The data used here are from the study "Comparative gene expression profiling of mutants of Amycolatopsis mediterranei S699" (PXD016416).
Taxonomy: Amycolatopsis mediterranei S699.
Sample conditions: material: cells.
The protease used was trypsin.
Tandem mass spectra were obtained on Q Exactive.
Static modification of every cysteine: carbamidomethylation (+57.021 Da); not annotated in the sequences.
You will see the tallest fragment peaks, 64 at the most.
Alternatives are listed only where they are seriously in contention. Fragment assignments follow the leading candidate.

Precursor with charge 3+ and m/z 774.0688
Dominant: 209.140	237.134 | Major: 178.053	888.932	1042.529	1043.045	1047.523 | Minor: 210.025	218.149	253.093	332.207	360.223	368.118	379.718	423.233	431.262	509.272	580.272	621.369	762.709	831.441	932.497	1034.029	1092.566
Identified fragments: y2 +AK at 218.149; y4 +AA at 360.223; y5 +A at 431.262; y10 at 932.497; y11 +D at 1047.523; y21²⁺ at 1042.529; b2 +HV at 237.134; b6 at 621.369; b7²⁺ +H at 379.718; b8²⁺ +S at 423.233; b10²⁺ +AT at 509.272; b17²⁺ at 888.932; y21-NH3²⁺ at 1034.029; b3-H2O at 332.207; a2 at 209.140
Interpretation: HVLGTIHSATQQDTTDAIAAAAK
ID confidence: 99%
Close rivals: n/a
Modifications: none | Chemical formula: C98H162N30O35 | Precursor error: +1.2 ppm | Backbone bonds with an ion: 11 of 22 | Taxon: Amycolatopsis mediterranei | Order not shown by the fragments: H1-V2, L3-I6, A9-T10, T14-A17, A22-K23